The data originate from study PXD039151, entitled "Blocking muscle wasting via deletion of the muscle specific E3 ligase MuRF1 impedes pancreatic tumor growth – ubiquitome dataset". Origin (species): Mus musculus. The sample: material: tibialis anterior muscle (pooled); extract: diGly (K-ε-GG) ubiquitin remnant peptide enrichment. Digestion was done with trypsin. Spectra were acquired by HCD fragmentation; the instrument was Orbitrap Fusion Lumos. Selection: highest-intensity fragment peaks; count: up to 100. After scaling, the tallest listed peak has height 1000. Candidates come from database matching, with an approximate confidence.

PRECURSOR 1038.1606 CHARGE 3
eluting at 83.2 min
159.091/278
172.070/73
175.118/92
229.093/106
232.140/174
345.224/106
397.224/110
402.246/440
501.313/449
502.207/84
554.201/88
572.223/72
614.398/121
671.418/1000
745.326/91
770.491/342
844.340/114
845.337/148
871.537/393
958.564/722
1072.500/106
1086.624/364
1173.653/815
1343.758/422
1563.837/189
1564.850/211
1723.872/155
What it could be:
1) NGGWSSWSPLWMC[Carbamidomethyl]GYGLSQSTVGIVGLGR | very high, 99%
Mods: carbamidomethylation on C13
Calculated monoisotopic mass: 3111.4695 Da
Error: -3.1 ppm
Cleavages seen: 18 of 28
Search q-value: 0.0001
Protein: Glyoxylate reductase/hydroxypyruvate reductase (Grhpr, Q91Z53)
Position in protein: 135-163
Organism: Mus musculus
Order not fixed by the main ion series: N1-G2, W4-S5, S6-M12, G14-Y15, G16-L17
Annotation:
* 175.118 = y1
* 232.140 = y2
* 345.224 = y3
* 402.246 = y4
* 501.313 = y5
* 614.398 = y6
* 671.418 = y7
* 770.491 = y8
* 871.537 = y9
* 958.564 = y10
* 1086.624 = y11
* 1173.653 = y12
* 1343.758 = y14
* 1563.837 = y16
* 1723.872 = y17
* 172.070 = b2
* 229.093 = b3
* 502.207 = b5
* 844.340 = b8-H2O
* 397.224 = int PLW
* 159.091 = immonium W
* 1564.850 = y16 M+1